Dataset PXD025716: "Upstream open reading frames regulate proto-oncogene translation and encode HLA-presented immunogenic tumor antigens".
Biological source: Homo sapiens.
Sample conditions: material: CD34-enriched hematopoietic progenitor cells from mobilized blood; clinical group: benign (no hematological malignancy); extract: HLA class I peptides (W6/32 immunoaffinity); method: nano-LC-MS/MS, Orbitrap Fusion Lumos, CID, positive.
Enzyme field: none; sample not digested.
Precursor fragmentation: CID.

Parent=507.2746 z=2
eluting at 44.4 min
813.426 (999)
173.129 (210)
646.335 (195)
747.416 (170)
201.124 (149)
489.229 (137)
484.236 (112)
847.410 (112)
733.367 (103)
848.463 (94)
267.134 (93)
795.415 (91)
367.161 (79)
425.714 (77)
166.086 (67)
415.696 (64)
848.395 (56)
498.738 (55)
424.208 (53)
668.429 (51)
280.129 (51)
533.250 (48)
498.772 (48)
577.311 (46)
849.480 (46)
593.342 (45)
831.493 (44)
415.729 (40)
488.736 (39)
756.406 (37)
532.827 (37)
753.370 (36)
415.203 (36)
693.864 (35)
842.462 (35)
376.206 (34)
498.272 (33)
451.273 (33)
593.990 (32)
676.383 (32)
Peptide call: TVGYRVATF
Match confidence: secure, 99%
Modifications: none | Theoretical neutral mass: 1012.5342 Da | Precursor mass error: +0.5 ppm | Matched intensity: 56% | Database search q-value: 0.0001 | Protein match: Dolichol-phosphate mannosyltransferase subunit 3 (DPM3, Q9P2X0) | Species: Homo sapiens
Peaks accounted for:
813.426 (999) "y(7)"
173.129 (210) "a(2)"
646.335 (195) "?"
747.416 (170) "b(7)"
201.124 (149) "b(2)"
489.229 (137) "?"
484.236 (112) "?"
847.410 (112) "?"
733.367 (103) "?"
848.463 (94) "b(8)"
267.134 (93) "y(2)"
795.415 (91) "y(7)-H2O"
367.161 (79) "?"
425.714 (77) "?"
166.086 (67) "y(1)"
415.696 (64) "?"
848.395 (56) "?"
498.738 (55) "?"
424.208 (53) "?"
668.429 (51) "?"
280.129 (51) "?"
533.250 (48) "?"
498.772 (48) "?"
577.311 (46) "b(5)"
849.480 (46) "?"
593.342 (45) "y(5)"
831.493 (44) "?"
415.729 (40) "b(8)-H2O^2"
488.736 (39) "?"
756.406 (37) "y(6)"
532.827 (37) "?"
753.370 (36) "?"
415.203 (36) "?"
693.864 (35) "?"
842.462 (35) "?"
376.206 (34) "?"
498.272 (33) "p-H2O^2"
451.273 (33) "?"
593.990 (32) "?"
676.383 (32) "b(6)"
Probable second peptide in the scan: SARSMLSNF [z=2] - y(2) 280.129 | y(3) 367.161 | b(5) 533.250 | b(6) 646.335 | b(7) 733.367 | b(8) 847.410